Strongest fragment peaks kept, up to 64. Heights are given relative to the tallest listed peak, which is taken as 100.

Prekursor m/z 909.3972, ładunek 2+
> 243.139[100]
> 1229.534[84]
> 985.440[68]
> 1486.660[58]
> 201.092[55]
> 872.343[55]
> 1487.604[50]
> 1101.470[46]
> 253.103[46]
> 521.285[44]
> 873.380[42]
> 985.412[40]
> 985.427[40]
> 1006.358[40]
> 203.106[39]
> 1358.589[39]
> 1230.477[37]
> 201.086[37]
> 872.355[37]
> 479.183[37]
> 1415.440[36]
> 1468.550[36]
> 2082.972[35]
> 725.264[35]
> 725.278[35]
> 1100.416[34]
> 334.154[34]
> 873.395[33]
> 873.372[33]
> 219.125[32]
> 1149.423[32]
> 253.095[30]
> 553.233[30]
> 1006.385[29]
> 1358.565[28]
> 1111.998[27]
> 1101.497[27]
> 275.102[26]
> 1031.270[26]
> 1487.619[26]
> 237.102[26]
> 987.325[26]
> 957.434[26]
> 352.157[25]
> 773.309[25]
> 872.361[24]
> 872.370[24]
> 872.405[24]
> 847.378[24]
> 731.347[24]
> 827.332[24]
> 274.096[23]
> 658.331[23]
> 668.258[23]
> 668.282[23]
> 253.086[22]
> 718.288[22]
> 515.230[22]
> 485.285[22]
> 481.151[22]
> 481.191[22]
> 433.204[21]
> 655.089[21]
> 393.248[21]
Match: HDVNSDGFLDEQELEA [90%]
Calculated mass: 1816.7752 Da
Explained intensity: 16%
Backbone bonds with an ion: 7 of 15
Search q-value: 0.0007
From protein: Nucleobindin-2 (NUCB2, P80303)
Taxon: Homo sapiens
Neutral mass: 1816.780 Da
Ion assignments: y2-H2O 201.086, b2 253.095, b3-H2O 334.154, b3 352.157, b5 553.233, b6 668.258, b7 725.278, b8 872.355, a9 957.434, b9 985.440

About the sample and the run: Organism(s): Homo sapiens. The sample: run type: fraction series; strain: IHW09084; material: HLA-homozygous B lymphoblastoid cells; medium: RPMI with 15% fetal bovine serum and sodium pyruvate; extract: HLA-DQ-bound peptides (SPVL3 antibody affinity eluate); fraction: RP-HPLC fraction 21. Digestion enzyme: none used. The mass spectrometer was TripleTOF 5600.